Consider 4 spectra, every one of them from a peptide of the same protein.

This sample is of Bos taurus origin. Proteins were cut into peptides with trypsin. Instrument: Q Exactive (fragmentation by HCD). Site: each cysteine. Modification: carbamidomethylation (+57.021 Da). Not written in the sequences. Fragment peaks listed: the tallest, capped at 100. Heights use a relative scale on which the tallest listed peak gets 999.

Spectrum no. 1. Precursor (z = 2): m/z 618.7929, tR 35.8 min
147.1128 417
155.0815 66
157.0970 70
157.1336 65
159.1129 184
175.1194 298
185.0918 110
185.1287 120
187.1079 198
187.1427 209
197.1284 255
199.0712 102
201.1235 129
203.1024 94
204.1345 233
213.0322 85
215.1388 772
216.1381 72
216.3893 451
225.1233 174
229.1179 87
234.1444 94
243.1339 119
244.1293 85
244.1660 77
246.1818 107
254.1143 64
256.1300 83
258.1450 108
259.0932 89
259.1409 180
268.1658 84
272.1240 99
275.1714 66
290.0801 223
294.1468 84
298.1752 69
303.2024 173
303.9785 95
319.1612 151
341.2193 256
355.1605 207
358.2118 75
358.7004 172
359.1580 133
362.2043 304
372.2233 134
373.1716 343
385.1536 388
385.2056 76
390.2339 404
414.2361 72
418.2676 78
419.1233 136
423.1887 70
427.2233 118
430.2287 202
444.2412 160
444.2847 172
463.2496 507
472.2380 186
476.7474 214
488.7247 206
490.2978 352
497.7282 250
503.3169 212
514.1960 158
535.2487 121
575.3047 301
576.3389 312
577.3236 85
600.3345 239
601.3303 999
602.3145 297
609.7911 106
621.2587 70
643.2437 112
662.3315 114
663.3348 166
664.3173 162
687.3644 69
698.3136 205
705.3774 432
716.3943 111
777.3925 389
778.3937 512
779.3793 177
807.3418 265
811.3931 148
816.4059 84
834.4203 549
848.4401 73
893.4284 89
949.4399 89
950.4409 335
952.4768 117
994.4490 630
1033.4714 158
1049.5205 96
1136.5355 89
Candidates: {"ELCEELTSQK": 0.99}
Peaks accounted for: y1 = 147.1128 | a2 = 215.1388 | b2-H2O = 225.1233 | b2 = 243.1339 | y2-NH3 = 258.1450 | y2 = 275.1714 | y3 = 362.2043 | b3-H2O = 385.1536 | int. CEE = 419.1233 | int. LTSQ = 430.2287 | y4 = 463.2496 | y8-H2O^2 = 488.7247 | y8^2 = 497.7282 | b4-H2O = 514.1960 | y5 = 576.3389 | precursor-H2O^2 = 609.7911 | b5-H2O = 643.2437 | y6-H2O = 687.3644 | y6 = 705.3774 | y7-H2O = 816.4059 | y7 = 834.4203 | y8 = 994.4490

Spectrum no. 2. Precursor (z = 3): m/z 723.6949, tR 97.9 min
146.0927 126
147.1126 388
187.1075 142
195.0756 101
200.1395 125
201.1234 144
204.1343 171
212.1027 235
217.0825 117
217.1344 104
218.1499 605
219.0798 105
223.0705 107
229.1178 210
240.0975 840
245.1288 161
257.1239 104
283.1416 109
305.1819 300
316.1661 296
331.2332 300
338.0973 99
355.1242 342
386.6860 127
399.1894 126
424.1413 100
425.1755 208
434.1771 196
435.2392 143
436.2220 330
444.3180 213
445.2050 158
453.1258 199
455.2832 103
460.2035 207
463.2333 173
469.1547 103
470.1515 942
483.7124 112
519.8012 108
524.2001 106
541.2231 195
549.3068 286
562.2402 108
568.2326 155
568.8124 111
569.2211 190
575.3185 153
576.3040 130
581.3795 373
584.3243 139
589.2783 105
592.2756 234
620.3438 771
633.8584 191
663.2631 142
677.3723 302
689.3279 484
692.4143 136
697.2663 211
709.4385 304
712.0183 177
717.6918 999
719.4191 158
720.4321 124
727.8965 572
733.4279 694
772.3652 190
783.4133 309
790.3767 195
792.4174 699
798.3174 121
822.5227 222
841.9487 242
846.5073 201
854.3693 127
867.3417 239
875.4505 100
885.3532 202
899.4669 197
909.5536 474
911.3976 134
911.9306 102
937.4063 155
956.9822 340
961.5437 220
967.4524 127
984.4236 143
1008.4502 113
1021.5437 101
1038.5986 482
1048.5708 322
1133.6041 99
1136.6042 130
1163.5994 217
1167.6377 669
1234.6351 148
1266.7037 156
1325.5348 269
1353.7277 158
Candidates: {"QQDDVETSVEESLQHLIAK": 0.99}
Peaks accounted for: y1 = 147.1126 | int. SV = 187.1075 | y2-H2O = 200.1395 | y2-NH3 = 201.1234 | int. ES = 217.0825 | y2 = 218.1499 | int. VE = 229.1178 | b2-NH3 = 240.0975 | b2 = 257.1239 | y3 = 331.2332 | b3-NH3 = 355.1242 | y4 = 444.3180 | y8^2 = 455.2832 | b4-NH3 = 470.1515 | y9^2 = 519.8012 | b5-H2O = 568.2326 | b5-NH3 = 569.2211 | y10-H2O^2 = 575.3185 | y5 = 581.3795 | y10^2 = 584.3243 | y11^2 = 633.8584 | y12^2 = 677.3723 | y6-NH3 = 692.4143 | y6 = 709.4385 | precursor-H2O^3 = 717.6918 | y13^2 = 727.8965 | y14-H2O^2 = 783.4133 | y14^2 = 792.4174 | b7-H2O = 798.3174 | y7 = 822.5227 | y15^2 = 841.9487 | b15-H2O^2 = 854.3693 | b8-H2O = 885.3532 | y16^2 = 899.4669 | y8 = 909.5536 | b16-NH3^2 = 911.3976 | y17^2 = 956.9822 | b17-H2O^2 = 967.4524 | b9-H2O = 984.4236 | y9 = 1038.5986 | y10 = 1167.6377 | y11 = 1266.7037 | y12 = 1353.7277

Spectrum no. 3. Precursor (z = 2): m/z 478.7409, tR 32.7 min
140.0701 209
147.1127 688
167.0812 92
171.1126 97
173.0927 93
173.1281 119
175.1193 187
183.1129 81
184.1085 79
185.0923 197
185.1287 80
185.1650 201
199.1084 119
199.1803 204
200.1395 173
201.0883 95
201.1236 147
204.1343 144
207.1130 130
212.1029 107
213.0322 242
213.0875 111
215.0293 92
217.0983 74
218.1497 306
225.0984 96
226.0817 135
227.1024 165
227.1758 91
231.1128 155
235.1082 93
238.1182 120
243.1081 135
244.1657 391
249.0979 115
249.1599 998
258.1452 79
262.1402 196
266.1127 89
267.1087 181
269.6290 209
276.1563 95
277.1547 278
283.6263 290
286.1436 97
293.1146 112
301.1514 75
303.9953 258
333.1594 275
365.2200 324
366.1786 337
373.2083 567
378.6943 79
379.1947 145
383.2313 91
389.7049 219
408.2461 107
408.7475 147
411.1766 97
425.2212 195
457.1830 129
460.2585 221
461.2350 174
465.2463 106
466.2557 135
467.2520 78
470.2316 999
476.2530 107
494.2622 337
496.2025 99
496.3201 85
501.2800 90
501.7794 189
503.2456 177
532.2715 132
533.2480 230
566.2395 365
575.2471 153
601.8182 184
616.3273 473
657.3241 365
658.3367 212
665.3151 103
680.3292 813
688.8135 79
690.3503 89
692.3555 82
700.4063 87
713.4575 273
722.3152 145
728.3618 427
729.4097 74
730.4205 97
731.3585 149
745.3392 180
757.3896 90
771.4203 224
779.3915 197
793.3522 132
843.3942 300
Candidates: {"LYLAM[Oxidation]SDK": 0.98}
Peaks accounted for: y1 = 147.1127 | a2 = 249.1599 | y2 = 262.1402 | b2 = 277.1547 | precursor-NH3^2 = 470.2316 | y4 = 496.2025 | y5-CH4SO = 503.2456 | y6-CH4SO = 616.3273 | y6 = 680.3292 | y7-CH4SO = 779.3915 | y7 = 843.3942
Probable co-eluting peptide: QTAYEFAK (2+, m/z 479.24): y2 = 218.1497 | b3 = 301.1514 | y3 = 365.2200 | y4 = 494.2622 | y5 = 657.3241 | y6 = 728.3618

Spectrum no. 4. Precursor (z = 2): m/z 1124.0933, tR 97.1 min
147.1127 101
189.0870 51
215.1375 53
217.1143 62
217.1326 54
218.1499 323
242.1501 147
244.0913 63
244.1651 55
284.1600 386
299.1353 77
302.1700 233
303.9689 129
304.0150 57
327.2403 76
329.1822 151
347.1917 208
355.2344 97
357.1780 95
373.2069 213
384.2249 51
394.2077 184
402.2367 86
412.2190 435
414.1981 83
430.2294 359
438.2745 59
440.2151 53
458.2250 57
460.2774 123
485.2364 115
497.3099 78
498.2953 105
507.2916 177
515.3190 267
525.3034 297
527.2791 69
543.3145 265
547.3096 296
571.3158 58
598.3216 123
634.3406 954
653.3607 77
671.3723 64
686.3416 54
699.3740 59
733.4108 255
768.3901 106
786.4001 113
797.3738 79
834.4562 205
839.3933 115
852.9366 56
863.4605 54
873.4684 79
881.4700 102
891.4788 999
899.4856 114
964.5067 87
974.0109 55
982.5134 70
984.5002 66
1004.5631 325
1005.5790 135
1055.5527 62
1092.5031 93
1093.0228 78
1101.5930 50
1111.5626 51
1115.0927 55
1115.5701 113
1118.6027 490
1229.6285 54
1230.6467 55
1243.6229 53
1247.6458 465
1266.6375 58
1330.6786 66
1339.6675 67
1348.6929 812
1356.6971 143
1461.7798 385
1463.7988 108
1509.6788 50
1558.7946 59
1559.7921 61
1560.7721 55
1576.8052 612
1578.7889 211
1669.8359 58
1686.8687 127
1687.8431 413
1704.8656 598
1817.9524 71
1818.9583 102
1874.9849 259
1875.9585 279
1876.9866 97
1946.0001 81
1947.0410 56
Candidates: {"STIAGIQDLTENLGTVSSLEAK": 0.99}
Peaks accounted for: y1 = 147.1127 | b2 = 189.0870 | int. TI = 215.1375 | y2 = 218.1499 | int. IQ = 242.1501 | int. QD = 244.0913 | b3-H2O = 284.1600 | b3 = 302.1700 | y3-H2O = 329.1822 | y3 = 347.1917 | int. IAGI = 355.2344 | int. IQD = 357.1780 | b4 = 373.2069 | a5 = 402.2367 | b5-H2O = 412.2190 | int. GIQD = 414.1981 | b5 = 430.2294 | int. QDLT = 458.2250 | y4 = 460.2774 | a6 = 515.3190 | b6-H2O = 525.3034 | b6 = 543.3145 | y5 = 547.3096 | y6 = 634.3406 | b7-H2O = 653.3607 | b7 = 671.3723 | y7 = 733.4108 | b8-H2O = 768.3901 | b8 = 786.4001 | y8 = 834.4562 | y16^2 = 852.9366 | y9-H2O = 873.4684 | b9-H2O = 881.4700 | y9 = 891.4788 | b9 = 899.4856 | y19-H2O^2 = 964.5067 | b10-H2O = 982.5134 | y10 = 1004.5631 | b11-H2O = 1111.5626 | precursor-H2O^2 = 1115.0927 | precursor-NH3^2 = 1115.5701 | y11 = 1118.6027 | y12-H2O = 1229.6285 | b12 = 1243.6229 | y12 = 1247.6458 | y13-H2O = 1330.6786 | b13-NH3 = 1339.6675 | y13 = 1348.6929 | b13 = 1356.6971 | y14 = 1461.7798 | y15-H2O = 1558.7946 | y15-NH3 = 1559.7921 | y15 = 1576.8052 | y16-H2O = 1686.8687 | y16-NH3 = 1687.8431 | y16 = 1704.8656 | y17 = 1817.9524 | y17 13C = 1818.9583 | y18 = 1874.9849 | y19 = 1946.0001

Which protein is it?
Nesprin-2 (SYNE2, F1MF78).